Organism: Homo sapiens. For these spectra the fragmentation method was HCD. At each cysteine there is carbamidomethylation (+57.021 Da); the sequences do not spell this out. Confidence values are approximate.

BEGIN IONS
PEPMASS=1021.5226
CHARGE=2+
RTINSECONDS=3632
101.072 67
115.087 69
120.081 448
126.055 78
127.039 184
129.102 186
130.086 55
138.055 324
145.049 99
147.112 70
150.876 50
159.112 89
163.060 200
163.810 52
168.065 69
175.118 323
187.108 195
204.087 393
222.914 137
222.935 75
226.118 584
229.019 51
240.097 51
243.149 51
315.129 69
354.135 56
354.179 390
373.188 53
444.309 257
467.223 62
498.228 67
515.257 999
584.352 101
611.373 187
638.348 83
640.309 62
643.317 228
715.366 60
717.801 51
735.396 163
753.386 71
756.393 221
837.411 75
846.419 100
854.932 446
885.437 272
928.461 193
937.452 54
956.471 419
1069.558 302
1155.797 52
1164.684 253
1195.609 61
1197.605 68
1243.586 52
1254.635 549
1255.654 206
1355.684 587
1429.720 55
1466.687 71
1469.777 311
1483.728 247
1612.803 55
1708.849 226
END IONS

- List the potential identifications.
  SVFPQQTGQLAELQPQDR (prob. 99%)

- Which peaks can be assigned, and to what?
  imm(Q)	101.072
imm(F)	120.081
a2	159.112
y1	175.118
b2	187.108
PQ internal	226.118
FPQ internal	373.188
y4-NH3	498.228
y4	515.257
y5	643.317
y6	756.393
y15-NH3++	846.419
y15++	854.932
y7	885.437
y16++	928.461
y8	956.471
y9	1069.558
y10	1197.605
y11	1254.635
y12	1355.684
y13	1483.728
y15	1708.849

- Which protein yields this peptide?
  Hepcidin (HAMP, P81172), residues 25 to 42.

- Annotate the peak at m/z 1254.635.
  The peak at m/z 1254.635 is y11: the last 11 residues (GQLAELQPQDR), charge 1+.

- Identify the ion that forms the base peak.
  Peak m/z 515.257 -> y4: the last 4 residues (PQDR), charge 1+.